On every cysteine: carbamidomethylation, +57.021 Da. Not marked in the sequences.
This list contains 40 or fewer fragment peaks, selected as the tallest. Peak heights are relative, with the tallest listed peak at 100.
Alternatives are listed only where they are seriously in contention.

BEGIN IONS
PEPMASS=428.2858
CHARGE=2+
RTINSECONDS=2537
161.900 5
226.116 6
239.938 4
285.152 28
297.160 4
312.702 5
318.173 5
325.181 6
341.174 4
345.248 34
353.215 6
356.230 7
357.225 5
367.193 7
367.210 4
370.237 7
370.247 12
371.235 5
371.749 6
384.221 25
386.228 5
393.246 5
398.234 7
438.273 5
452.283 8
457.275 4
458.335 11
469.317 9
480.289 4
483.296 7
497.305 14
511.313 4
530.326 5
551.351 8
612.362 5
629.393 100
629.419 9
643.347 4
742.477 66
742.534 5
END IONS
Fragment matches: 345.248 (y(3)) | 458.335 (y(4)) | 629.393 (y(6)) | 742.477 (y(7)) | 371.749 (y(7)^2+) | 398.234 (b(4)) | 511.313 (b(5)) | 612.362 (y(6)-NH3) | 285.152 (int LGN) | 384.221 (int GNLV)
Call: LLGNLVVK, probability 95%
PTMs: none
Calculated mass: 854.5589 Da
Precursor error: -2.2 ppm
Backbone bonds with an ion: 4 of 7
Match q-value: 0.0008
Source protein: Telomere length regulation protein TEL2 homolog (TELO2, Q9Y4R8)
Residues: 284-291

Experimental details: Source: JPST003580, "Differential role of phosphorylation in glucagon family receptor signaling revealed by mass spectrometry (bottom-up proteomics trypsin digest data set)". The material is from Homo sapiens. Conditions of this sample: strain: FreeStyle 293-F; material: cells; treatment: glucagon (1-29); dose: 1 µM; time: 10 min. The proteins had been digested by trypsin.